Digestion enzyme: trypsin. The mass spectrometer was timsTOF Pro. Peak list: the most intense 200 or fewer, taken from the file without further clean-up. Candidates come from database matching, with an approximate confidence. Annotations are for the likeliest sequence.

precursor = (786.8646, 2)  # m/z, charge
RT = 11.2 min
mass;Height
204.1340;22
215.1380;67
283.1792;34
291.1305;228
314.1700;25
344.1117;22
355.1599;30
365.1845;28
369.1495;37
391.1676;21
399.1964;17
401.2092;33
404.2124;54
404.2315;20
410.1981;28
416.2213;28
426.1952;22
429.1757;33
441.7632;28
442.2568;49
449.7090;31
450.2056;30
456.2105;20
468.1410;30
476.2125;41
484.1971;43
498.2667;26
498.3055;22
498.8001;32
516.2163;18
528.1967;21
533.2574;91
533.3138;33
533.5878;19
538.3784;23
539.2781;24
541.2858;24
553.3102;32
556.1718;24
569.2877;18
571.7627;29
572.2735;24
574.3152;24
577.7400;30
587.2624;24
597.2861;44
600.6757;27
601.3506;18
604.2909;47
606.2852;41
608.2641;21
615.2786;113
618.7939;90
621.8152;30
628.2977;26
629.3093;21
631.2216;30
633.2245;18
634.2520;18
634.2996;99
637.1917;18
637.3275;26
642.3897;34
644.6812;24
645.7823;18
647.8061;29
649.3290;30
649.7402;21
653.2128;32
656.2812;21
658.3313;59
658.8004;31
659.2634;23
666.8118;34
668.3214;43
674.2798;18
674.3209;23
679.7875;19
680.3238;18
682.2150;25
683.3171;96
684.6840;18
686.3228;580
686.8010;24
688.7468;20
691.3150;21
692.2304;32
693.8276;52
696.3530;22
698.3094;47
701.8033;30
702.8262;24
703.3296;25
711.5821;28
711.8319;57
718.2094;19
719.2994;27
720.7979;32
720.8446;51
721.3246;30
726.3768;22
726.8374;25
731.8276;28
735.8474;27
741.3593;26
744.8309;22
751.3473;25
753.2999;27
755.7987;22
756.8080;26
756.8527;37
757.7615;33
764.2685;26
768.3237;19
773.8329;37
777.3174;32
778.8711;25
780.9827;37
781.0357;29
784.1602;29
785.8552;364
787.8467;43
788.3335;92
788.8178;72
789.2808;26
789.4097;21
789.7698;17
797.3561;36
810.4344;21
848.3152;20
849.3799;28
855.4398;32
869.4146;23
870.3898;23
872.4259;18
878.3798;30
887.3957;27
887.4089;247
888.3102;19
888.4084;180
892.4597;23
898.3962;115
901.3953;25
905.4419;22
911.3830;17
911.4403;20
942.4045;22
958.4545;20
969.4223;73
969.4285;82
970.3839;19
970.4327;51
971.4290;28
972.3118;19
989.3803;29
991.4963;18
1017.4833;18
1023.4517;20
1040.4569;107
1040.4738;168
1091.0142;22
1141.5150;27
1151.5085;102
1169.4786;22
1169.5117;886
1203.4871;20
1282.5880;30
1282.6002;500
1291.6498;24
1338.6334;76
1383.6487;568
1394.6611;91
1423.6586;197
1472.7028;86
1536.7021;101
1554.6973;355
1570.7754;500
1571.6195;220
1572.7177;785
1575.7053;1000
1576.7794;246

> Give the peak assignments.
215.14: internal-LT, 291.13: y(3), 314.17: internal-AEL, 355.16: internal-APDA, 369.15: b(4)-NH3, 404.21: y(4), 449.71: b(9)^2, 476.21: b(10)-H2O^2, 533.26: y(5), 587.26: y(6)-NH3, 597.29: internal-PDAAEL, 604.29: y(6), 615.28: b(6), 668.32: b(7)-H2O, 683.32: b(14)-H2O^2, 686.32: b(7), 711.83: b(15)-H2O^2, 720.84: b(15)^2, 869.41: y(9)-H2O, 870.39: y(9)-NH3, 887.41: y(9), 888.41: y(9) M+1, 898.40: b(9), 958.45: y(10), 969.43: b(10), 970.43: b(10) M+1, 971.43: b(10) M+2, 1023.45: b(11)-NH3, 1040.47: b(11), 1141.52: a(12), 1151.51: b(12)-H2O, 1169.51: b(12), 1282.60: b(13), 1383.65: b(14), 1423.66: b(15)-NH3, 1572.72: parent

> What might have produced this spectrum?
RGDGQTAPDAAELTGN 99%

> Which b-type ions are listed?
b6, b7, b9, b10, b11, b12, b13, b14 and b15.

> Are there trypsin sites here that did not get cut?
Cleavage did not occur after R1; the total is 1.